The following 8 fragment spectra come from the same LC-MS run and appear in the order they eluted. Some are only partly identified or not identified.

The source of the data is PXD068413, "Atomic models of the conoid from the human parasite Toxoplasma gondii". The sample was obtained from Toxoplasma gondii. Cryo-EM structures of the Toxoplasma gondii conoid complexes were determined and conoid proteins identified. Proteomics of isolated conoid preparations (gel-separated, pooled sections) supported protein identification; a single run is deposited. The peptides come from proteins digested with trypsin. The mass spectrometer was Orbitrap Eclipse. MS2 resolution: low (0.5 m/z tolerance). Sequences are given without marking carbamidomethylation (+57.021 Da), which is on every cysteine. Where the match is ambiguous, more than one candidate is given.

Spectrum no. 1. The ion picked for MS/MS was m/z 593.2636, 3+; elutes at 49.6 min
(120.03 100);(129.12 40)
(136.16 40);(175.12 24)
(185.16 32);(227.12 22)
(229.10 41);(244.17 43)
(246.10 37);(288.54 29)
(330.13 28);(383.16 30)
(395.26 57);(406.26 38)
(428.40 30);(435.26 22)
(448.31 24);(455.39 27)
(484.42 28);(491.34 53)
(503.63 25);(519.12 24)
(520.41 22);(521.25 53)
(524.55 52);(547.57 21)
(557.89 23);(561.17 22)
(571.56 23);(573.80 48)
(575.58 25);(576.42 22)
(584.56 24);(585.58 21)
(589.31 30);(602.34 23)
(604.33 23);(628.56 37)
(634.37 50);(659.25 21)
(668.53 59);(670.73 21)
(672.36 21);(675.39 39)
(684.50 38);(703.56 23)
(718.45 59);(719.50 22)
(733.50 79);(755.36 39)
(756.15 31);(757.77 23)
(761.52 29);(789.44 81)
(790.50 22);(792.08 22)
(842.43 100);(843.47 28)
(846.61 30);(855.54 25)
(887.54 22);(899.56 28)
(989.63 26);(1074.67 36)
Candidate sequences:
  RSSCLNAFSSFDACR (confidence 99%)
Stretches of unproven order: R1-S2, S3-C4, A13-C14
Fragment ions:
(120.03 100) [immonium F];(129.12 40) [a1]
(136.16 40) [unassigned];(175.12 24) [y1]
(185.16 32) [unassigned];(227.12 22) [b2-NH3]
(229.10 41) [unassigned];(244.17 43) [b2]
(246.10 37) [b4++];(288.54 29) [unassigned]
(330.13 28) [unassigned];(383.16 30) [unassigned]
(395.26 57) [b7++];(406.26 38) [y3]
(428.40 30) [unassigned];(435.26 22) [unassigned]
(448.31 24) [unassigned];(455.39 27) [unassigned]
(484.42 28) [unassigned];(491.34 53) [b4]
(503.63 25) [unassigned];(519.12 24) [unassigned]
(520.41 22) [unassigned];(521.25 53) [y4]
(524.55 52) [unassigned];(547.57 21) [unassigned]
(557.89 23) [unassigned];(561.17 22) [unassigned]
(571.56 23) [unassigned];(573.80 48) [unassigned]
(575.58 25) [unassigned];(576.42 22) [unassigned]
(584.56 24) [unassigned];(585.58 21) [unassigned]
(589.31 30) [unassigned];(602.34 23) [unassigned]
(604.33 23) [b5];(628.56 37) [unassigned]
(634.37 50) [unassigned];(659.25 21) [unassigned]
(668.53 59) [y5];(670.73 21) [unassigned]
(672.36 21) [unassigned];(675.39 39) [unassigned]
(684.50 38) [unassigned];(703.56 23) [unassigned]
(718.45 59) [b6];(719.50 22) [b6 M+1]
(733.50 79) [unassigned];(755.36 39) [y6]
(756.15 31) [unassigned];(757.77 23) [unassigned]
(761.52 29) [unassigned];(789.44 81) [b7]
(790.50 22) [b7 M+1];(792.08 22) [unassigned]
(842.43 100) [y7];(843.47 28) [y7 M+1]
(846.61 30) [unassigned];(855.54 25) [unassigned]
(887.54 22) [unassigned];(899.56 28) [unassigned]
(989.63 26) [y8];(1074.67 36) [unassigned]

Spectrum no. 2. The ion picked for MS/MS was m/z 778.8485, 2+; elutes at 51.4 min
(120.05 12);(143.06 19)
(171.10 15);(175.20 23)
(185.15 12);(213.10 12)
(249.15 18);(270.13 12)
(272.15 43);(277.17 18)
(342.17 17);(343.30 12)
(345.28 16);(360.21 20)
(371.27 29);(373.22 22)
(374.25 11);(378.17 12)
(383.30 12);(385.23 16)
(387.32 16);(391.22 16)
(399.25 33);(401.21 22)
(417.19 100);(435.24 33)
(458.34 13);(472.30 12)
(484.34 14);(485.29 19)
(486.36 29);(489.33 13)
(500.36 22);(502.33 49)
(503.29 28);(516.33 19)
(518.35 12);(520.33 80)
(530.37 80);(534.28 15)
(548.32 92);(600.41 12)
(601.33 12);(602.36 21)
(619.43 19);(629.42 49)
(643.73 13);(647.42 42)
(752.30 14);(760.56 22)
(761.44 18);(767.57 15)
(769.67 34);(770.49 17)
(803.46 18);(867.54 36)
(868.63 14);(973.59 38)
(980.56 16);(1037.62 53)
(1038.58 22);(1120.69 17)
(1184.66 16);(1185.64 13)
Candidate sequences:
  AAETFGLDDDTVM[Oxidation]R (confidence 99%)
Stretches of unproven order: D9-M13
Fragment ions:
(120.05 12) [immonium F];(143.06 19) [b2]
(171.10 15) [unassigned];(175.20 23) [y1]
(185.15 12) [unassigned];(213.10 12) [unassigned]
(249.15 18) [unassigned];(270.13 12) [unassigned]
(272.15 43) [b3];(277.17 18) [unassigned]
(342.17 17) [unassigned];(343.30 12) [unassigned]
(345.28 16) [a4];(360.21 20) [unassigned]
(371.27 29) [unassigned];(373.22 22) [b4]
(374.25 11) [unassigned];(378.17 12) [unassigned]
(383.30 12) [unassigned];(385.23 16) [unassigned]
(387.32 16) [unassigned];(391.22 16) [unassigned]
(399.25 33) [unassigned];(401.21 22) [unassigned]
(417.19 100) [unassigned];(435.24 33) [unassigned]
(458.34 13) [unassigned];(472.30 12) [unassigned]
(484.34 14) [unassigned];(485.29 19) [unassigned]
(486.36 29) [unassigned];(489.33 13) [unassigned]
(500.36 22) [unassigned];(502.33 49) [b5-H2O]
(503.29 28) [unassigned];(516.33 19) [unassigned]
(518.35 12) [unassigned];(520.33 80) [b5]
(530.37 80) [unassigned];(534.28 15) [unassigned]
(548.32 92) [unassigned];(600.41 12) [unassigned]
(601.33 12) [unassigned];(602.36 21) [unassigned]
(619.43 19) [unassigned];(629.42 49) [unassigned]
(643.73 13) [unassigned];(647.42 42) [unassigned]
(752.30 14) [y6];(760.56 22) [unassigned]
(761.44 18) [unassigned];(767.57 15) [unassigned]
(769.67 34) [prec-H2O++];(770.49 17) [unassigned]
(803.46 18) [unassigned];(867.54 36) [y7]
(868.63 14) [y7 M+1];(973.59 38) [unassigned]
(980.56 16) [y8];(1037.62 53) [y9]
(1038.58 22) [y9 M+1];(1120.69 17) [unassigned]
(1184.66 16) [y10];(1185.64 13) [y10 M+1]

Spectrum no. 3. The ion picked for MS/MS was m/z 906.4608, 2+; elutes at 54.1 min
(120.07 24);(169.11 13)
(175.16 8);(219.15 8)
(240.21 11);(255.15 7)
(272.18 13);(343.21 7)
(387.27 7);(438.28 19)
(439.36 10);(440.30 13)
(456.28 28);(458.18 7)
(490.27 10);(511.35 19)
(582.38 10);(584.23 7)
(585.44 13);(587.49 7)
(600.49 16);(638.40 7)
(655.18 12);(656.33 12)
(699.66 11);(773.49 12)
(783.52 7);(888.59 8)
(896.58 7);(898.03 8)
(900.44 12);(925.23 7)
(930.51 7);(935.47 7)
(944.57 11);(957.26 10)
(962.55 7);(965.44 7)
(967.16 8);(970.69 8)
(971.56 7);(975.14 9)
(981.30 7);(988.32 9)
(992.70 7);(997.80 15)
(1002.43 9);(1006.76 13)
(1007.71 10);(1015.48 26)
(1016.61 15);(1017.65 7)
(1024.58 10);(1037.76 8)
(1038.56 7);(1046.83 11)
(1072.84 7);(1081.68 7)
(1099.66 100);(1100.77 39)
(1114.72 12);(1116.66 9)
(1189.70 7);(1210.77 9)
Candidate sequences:
  ASVAEAAIPGGDGEAAQLGK (confidence 90%)
Stretches of unproven order: A1-E5, G13-E14, A15-K20
Fragment ions:
(120.07 24) [unassigned];(169.11 13) [unassigned]
(175.16 8) [unassigned];(219.15 8) [unassigned]
(240.21 11) [b3-H2O];(255.15 7) [unassigned]
(272.18 13) [unassigned];(343.21 7) [unassigned]
(387.27 7) [unassigned];(438.28 19) [unassigned]
(439.36 10) [unassigned];(440.30 13) [b5-H2O]
(456.28 28) [unassigned];(458.18 7) [b5]
(490.27 10) [unassigned];(511.35 19) [b6-H2O]
(582.38 10) [b7-H2O];(584.23 7) [unassigned]
(585.44 13) [unassigned];(587.49 7) [y6]
(600.49 16) [b7];(638.40 7) [unassigned]
(655.18 12) [unassigned];(656.33 12) [unassigned]
(699.66 11) [unassigned];(773.49 12) [y8]
(783.52 7) [unassigned];(888.59 8) [y9]
(896.58 7) [a11];(898.03 8) [unassigned]
(900.44 12) [unassigned];(925.23 7) [unassigned]
(930.51 7) [unassigned];(935.47 7) [unassigned]
(944.57 11) [unassigned];(957.26 10) [unassigned]
(962.55 7) [unassigned];(965.44 7) [unassigned]
(967.16 8) [unassigned];(970.69 8) [unassigned]
(971.56 7) [unassigned];(975.14 9) [unassigned]
(981.30 7) [unassigned];(988.32 9) [unassigned]
(992.70 7) [unassigned];(997.80 15) [unassigned]
(1002.43 9) [y11];(1006.76 13) [unassigned]
(1007.71 10) [unassigned];(1015.48 26) [unassigned]
(1016.61 15) [unassigned];(1017.65 7) [unassigned]
(1024.58 10) [unassigned];(1037.76 8) [unassigned]
(1038.56 7) [unassigned];(1046.83 11) [unassigned]
(1072.84 7) [unassigned];(1081.68 7) [y12-H2O]
(1099.66 100) [y12];(1100.77 39) [y12 M+1]
(1114.72 12) [unassigned];(1116.66 9) [unassigned]
(1189.70 7) [unassigned];(1210.77 9) [unassigned]

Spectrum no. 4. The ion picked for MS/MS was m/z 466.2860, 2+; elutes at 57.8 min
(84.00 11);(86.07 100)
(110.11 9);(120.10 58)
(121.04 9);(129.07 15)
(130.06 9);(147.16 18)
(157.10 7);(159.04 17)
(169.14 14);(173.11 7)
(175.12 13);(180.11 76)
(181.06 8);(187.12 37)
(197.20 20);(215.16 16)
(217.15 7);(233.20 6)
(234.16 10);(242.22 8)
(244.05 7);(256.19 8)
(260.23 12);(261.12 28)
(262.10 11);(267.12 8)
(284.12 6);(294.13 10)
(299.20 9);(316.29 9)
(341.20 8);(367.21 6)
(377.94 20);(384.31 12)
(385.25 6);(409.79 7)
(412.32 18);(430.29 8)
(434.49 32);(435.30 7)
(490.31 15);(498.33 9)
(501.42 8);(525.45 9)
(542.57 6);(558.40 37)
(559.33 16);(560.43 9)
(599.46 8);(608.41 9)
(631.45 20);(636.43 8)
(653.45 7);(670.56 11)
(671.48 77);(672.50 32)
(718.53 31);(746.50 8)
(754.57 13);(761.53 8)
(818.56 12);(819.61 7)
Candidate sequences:
  LM[Oxidation]LGAGLIK (confidence 65%)
  IM[Oxidation]LGAGLIK (confidence 35%)
The I/L forms fit the peaks equally well.
Fragment ions under the best match:
(84.00 11) [unassigned];(86.07 100) [unassigned]
(110.11 9) [unassigned];(120.10 58) [unassigned]
(121.04 9) [unassigned];(129.07 15) [y1-H2O]
(130.06 9) [unassigned];(147.16 18) [y1]
(157.10 7) [unassigned];(159.04 17) [unassigned]
(169.14 14) [unassigned];(173.11 7) [unassigned]
(175.12 13) [unassigned];(180.11 76) [unassigned]
(181.06 8) [unassigned];(187.12 37) [unassigned]
(197.20 20) [unassigned];(215.16 16) [unassigned]
(217.15 7) [unassigned];(233.20 6) [a2]
(234.16 10) [unassigned];(242.22 8) [y2-H2O]
(244.05 7) [unassigned];(256.19 8) [unassigned]
(260.23 12) [y2];(261.12 28) [b2]
(262.10 11) [unassigned];(267.12 8) [unassigned]
(284.12 6) [unassigned];(294.13 10) [unassigned]
(299.20 9) [unassigned];(316.29 9) [unassigned]
(341.20 8) [unassigned];(367.21 6) [unassigned]
(377.94 20) [unassigned];(384.31 12) [unassigned]
(385.25 6) [unassigned];(409.79 7) [y8++]
(412.32 18) [unassigned];(430.29 8) [y4]
(434.49 32) [unassigned];(435.30 7) [unassigned]
(490.31 15) [unassigned];(498.33 9) [unassigned]
(501.42 8) [y5];(525.45 9) [unassigned]
(542.57 6) [unassigned];(558.40 37) [y6]
(559.33 16) [unassigned];(560.43 9) [unassigned]
(599.46 8) [unassigned];(608.41 9) [unassigned]
(631.45 20) [unassigned];(636.43 8) [unassigned]
(653.45 7) [y7-H2O];(670.56 11) [unassigned]
(671.48 77) [y7];(672.50 32) [unassigned]
(718.53 31) [unassigned];(746.50 8) [unassigned]
(754.57 13) [unassigned];(761.53 8) [unassigned]
(818.56 12) [y8];(819.61 7) [y8 M+1]

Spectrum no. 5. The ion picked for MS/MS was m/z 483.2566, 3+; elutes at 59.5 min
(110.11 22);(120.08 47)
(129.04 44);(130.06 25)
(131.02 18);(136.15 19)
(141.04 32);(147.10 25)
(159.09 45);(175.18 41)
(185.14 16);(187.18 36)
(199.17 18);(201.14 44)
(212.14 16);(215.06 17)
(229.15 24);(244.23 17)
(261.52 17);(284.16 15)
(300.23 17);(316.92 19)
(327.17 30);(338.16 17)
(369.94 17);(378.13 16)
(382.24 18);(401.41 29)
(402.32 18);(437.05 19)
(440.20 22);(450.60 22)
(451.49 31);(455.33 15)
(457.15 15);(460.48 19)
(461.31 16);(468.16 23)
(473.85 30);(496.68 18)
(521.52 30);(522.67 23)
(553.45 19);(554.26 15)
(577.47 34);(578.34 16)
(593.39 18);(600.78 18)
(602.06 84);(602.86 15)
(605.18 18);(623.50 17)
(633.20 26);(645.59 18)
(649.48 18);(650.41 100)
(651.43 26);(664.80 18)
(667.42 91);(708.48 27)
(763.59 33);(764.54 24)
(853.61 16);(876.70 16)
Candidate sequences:
  TGSPNDLIEAFKR (confidence 99%)
Stretches of unproven order: T1-G2, N5-D6, A10-K12
Fragment ions:
(110.11 22) [unassigned];(120.08 47) [immonium F]
(129.04 44) [unassigned];(130.06 25) [unassigned]
(131.02 18) [unassigned];(136.15 19) [unassigned]
(141.04 32) [unassigned];(147.10 25) [unassigned]
(159.09 45) [b2];(175.18 41) [y1]
(185.14 16) [unassigned];(187.18 36) [unassigned]
(199.17 18) [unassigned];(201.14 44) [unassigned]
(212.14 16) [unassigned];(215.06 17) [unassigned]
(229.15 24) [unassigned];(244.23 17) [unassigned]
(261.52 17) [unassigned];(284.16 15) [unassigned]
(300.23 17) [unassigned];(316.92 19) [unassigned]
(327.17 30) [unassigned];(338.16 17) [unassigned]
(369.94 17) [unassigned];(378.13 16) [unassigned]
(382.24 18) [y6++];(401.41 29) [unassigned]
(402.32 18) [unassigned];(437.05 19) [unassigned]
(440.20 22) [b5-NH3];(450.60 22) [unassigned]
(451.49 31) [unassigned];(455.33 15) [unassigned]
(457.15 15) [unassigned];(460.48 19) [unassigned]
(461.31 16) [unassigned];(468.16 23) [unassigned]
(473.85 30) [unassigned];(496.68 18) [unassigned]
(521.52 30) [y4];(522.67 23) [unassigned]
(553.45 19) [y9++];(554.26 15) [unassigned]
(577.47 34) [unassigned];(578.34 16) [unassigned]
(593.39 18) [unassigned];(600.78 18) [unassigned]
(602.06 84) [y10++];(602.86 15) [unassigned]
(605.18 18) [unassigned];(623.50 17) [unassigned]
(633.20 26) [unassigned];(645.59 18) [y11++]
(649.48 18) [unassigned];(650.41 100) [y5]
(651.43 26) [y5 M+1];(664.80 18) [unassigned]
(667.42 91) [unassigned];(708.48 27) [unassigned]
(763.59 33) [y6];(764.54 24) [unassigned]
(853.61 16) [unassigned];(876.70 16) [y7]

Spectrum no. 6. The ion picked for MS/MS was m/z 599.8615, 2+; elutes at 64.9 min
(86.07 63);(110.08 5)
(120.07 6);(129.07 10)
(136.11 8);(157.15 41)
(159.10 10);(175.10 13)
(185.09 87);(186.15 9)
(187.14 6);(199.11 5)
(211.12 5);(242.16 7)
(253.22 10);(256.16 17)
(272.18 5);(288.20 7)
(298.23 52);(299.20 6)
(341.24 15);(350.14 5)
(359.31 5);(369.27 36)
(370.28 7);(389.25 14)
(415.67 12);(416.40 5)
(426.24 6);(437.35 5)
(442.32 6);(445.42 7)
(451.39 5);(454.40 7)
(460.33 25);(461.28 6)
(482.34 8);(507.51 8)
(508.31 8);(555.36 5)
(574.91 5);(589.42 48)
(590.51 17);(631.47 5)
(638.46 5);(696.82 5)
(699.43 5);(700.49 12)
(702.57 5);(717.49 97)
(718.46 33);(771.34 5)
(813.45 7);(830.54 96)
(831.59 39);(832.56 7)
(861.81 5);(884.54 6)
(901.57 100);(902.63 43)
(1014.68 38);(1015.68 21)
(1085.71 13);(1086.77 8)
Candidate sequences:
  LALALQEATLR (confidence 99%)
Stretches of unproven order: none
Fragment ions:
(86.07 63) [unassigned];(110.08 5) [unassigned]
(120.07 6) [unassigned];(129.07 10) [unassigned]
(136.11 8) [unassigned];(157.15 41) [a2]
(159.10 10) [unassigned];(175.10 13) [y1]
(185.09 87) [b2];(186.15 9) [unassigned]
(187.14 6) [unassigned];(199.11 5) [unassigned]
(211.12 5) [unassigned];(242.16 7) [unassigned]
(253.22 10) [unassigned];(256.16 17) [unassigned]
(272.18 5) [unassigned];(288.20 7) [y2]
(298.23 52) [b3];(299.20 6) [unassigned]
(341.24 15) [a4];(350.14 5) [unassigned]
(359.31 5) [y6++];(369.27 36) [b4]
(370.28 7) [b4 M+1];(389.25 14) [y3]
(415.67 12) [y7++];(416.40 5) [unassigned]
(426.24 6) [unassigned];(437.35 5) [unassigned]
(442.32 6) [unassigned];(445.42 7) [unassigned]
(451.39 5) [y8++];(454.40 7) [a5]
(460.33 25) [y4];(461.28 6) [y4 M+1]
(482.34 8) [b5];(507.51 8) [unassigned]
(508.31 8) [unassigned];(555.36 5) [unassigned]
(574.91 5) [unassigned];(589.42 48) [y5]
(590.51 17) [y5 M+1];(631.47 5) [unassigned]
(638.46 5) [unassigned];(696.82 5) [unassigned]
(699.43 5) [y6-H2O];(700.49 12) [y6-NH3]
(702.57 5) [unassigned];(717.49 97) [y6]
(718.46 33) [y6 M+1];(771.34 5) [unassigned]
(813.45 7) [y7-NH3];(830.54 96) [y7]
(831.59 39) [y7 M+1];(832.56 7) [unassigned]
(861.81 5) [unassigned];(884.54 6) [y8-NH3]
(901.57 100) [y8];(902.63 43) [y8 M+1]
(1014.68 38) [y9];(1015.68 21) [y9 M+1]
(1085.71 13) [y10];(1086.77 8) [y10 M+1]

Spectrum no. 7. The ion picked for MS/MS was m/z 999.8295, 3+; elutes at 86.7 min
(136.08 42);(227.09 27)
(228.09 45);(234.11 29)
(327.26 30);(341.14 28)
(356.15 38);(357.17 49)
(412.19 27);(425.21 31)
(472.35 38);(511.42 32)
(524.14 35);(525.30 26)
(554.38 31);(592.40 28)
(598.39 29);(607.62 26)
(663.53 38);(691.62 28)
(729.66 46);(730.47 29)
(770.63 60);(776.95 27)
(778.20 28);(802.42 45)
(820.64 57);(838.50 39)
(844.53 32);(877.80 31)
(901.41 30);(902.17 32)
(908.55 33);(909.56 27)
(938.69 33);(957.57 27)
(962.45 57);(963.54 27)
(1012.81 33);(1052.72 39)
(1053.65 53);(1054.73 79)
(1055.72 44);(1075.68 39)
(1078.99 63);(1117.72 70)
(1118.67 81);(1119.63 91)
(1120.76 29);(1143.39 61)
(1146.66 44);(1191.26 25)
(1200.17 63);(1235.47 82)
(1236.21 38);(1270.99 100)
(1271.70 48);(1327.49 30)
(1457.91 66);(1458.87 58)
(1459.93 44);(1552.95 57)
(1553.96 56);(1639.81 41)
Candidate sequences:
  GTSVLAALEDQCISPSGTDEKFVSSLASK (confidence 90%)
Stretches of unproven order: G1-V4, A7-L8, Q11-I13, P15-K21, S24-A27, S28-K29
Fragment ions:
(136.08 42) [unassigned];(227.09 27) [unassigned]
(228.09 45) [b3-H2O];(234.11 29) [y2]
(327.26 30) [unassigned];(341.14 28) [unassigned]
(356.15 38) [unassigned];(357.17 49) [unassigned]
(412.19 27) [unassigned];(425.21 31) [unassigned]
(472.35 38) [unassigned];(511.42 32) [unassigned]
(524.14 35) [unassigned];(525.30 26) [unassigned]
(554.38 31) [unassigned];(592.40 28) [y6]
(598.39 29) [unassigned];(607.62 26) [unassigned]
(663.53 38) [unassigned];(691.62 28) [y7]
(729.66 46) [unassigned];(730.47 29) [unassigned]
(770.63 60) [unassigned];(776.95 27) [y15++]
(778.20 28) [unassigned];(802.42 45) [unassigned]
(820.64 57) [y16++];(838.50 39) [y8]
(844.53 32) [unassigned];(877.80 31) [unassigned]
(901.41 30) [unassigned];(902.17 32) [unassigned]
(908.55 33) [unassigned];(909.56 27) [unassigned]
(938.69 33) [unassigned];(957.57 27) [b10]
(962.45 57) [unassigned];(963.54 27) [unassigned]
(1012.81 33) [unassigned];(1052.72 39) [unassigned]
(1053.65 53) [unassigned];(1054.73 79) [unassigned]
(1055.72 44) [unassigned];(1075.68 39) [unassigned]
(1078.99 63) [y20++];(1117.72 70) [unassigned]
(1118.67 81) [unassigned];(1119.63 91) [unassigned]
(1120.76 29) [unassigned];(1143.39 61) [y21++]
(1146.66 44) [unassigned];(1191.26 25) [unassigned]
(1200.17 63) [unassigned];(1235.47 82) [y23++]
(1236.21 38) [unassigned];(1270.99 100) [y24++]
(1271.70 48) [unassigned];(1327.49 30) [y25++]
(1457.91 66) [unassigned];(1458.87 58) [unassigned]
(1459.93 44) [unassigned];(1552.95 57) [y15]
(1553.96 56) [y15 M+1];(1639.81 41) [y16]

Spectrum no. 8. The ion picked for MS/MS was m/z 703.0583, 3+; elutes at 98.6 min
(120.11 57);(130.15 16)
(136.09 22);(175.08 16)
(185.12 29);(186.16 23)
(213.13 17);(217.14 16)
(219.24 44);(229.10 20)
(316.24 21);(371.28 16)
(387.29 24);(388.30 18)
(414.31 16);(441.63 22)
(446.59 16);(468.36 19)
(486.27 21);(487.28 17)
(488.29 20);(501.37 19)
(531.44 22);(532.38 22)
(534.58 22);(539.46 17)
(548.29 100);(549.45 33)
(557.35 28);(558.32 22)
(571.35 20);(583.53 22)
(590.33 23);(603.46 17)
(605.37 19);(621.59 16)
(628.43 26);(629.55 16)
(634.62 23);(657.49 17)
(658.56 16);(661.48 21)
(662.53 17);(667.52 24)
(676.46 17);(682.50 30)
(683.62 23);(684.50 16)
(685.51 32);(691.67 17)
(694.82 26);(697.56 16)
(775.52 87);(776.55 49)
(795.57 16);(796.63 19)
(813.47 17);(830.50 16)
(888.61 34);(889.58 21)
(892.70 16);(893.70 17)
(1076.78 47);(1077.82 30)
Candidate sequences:
  ANVSSLDCALPSPLVLVPVR (confidence 90%)
Stretches of unproven order: A1-L10, P11-S12, L16-V17, P18-V19
Fragment ions:
(120.11 57) [unassigned];(130.15 16) [unassigned]
(136.09 22) [unassigned];(175.08 16) [y1]
(185.12 29) [unassigned];(186.16 23) [unassigned]
(213.13 17) [unassigned];(217.14 16) [unassigned]
(219.24 44) [unassigned];(229.10 20) [unassigned]
(316.24 21) [unassigned];(371.28 16) [y3]
(387.29 24) [unassigned];(388.30 18) [unassigned]
(414.31 16) [unassigned];(441.63 22) [unassigned]
(446.59 16) [unassigned];(468.36 19) [unassigned]
(486.27 21) [unassigned];(487.28 17) [unassigned]
(488.29 20) [unassigned];(501.37 19) [unassigned]
(531.44 22) [unassigned];(532.38 22) [unassigned]
(534.58 22) [unassigned];(539.46 17) [unassigned]
(548.29 100) [unassigned];(549.45 33) [unassigned]
(557.35 28) [unassigned];(558.32 22) [unassigned]
(571.35 20) [unassigned];(583.53 22) [y5]
(590.33 23) [unassigned];(603.46 17) [unassigned]
(605.37 19) [unassigned];(621.59 16) [unassigned]
(628.43 26) [unassigned];(629.55 16) [unassigned]
(634.62 23) [unassigned];(657.49 17) [unassigned]
(658.56 16) [unassigned];(661.48 21) [unassigned]
(662.53 17) [unassigned];(667.52 24) [unassigned]
(676.46 17) [unassigned];(682.50 30) [y6]
(683.62 23) [unassigned];(684.50 16) [unassigned]
(685.51 32) [unassigned];(691.67 17) [unassigned]
(694.82 26) [unassigned];(697.56 16) [unassigned]
(775.52 87) [unassigned];(776.55 49) [unassigned]
(795.57 16) [y7];(796.63 19) [unassigned]
(813.47 17) [unassigned];(830.50 16) [b8-NH3]
(888.61 34) [unassigned];(889.58 21) [unassigned]
(892.70 16) [y8];(893.70 17) [unassigned]
(1076.78 47) [y10];(1077.82 30) [y10 M+1]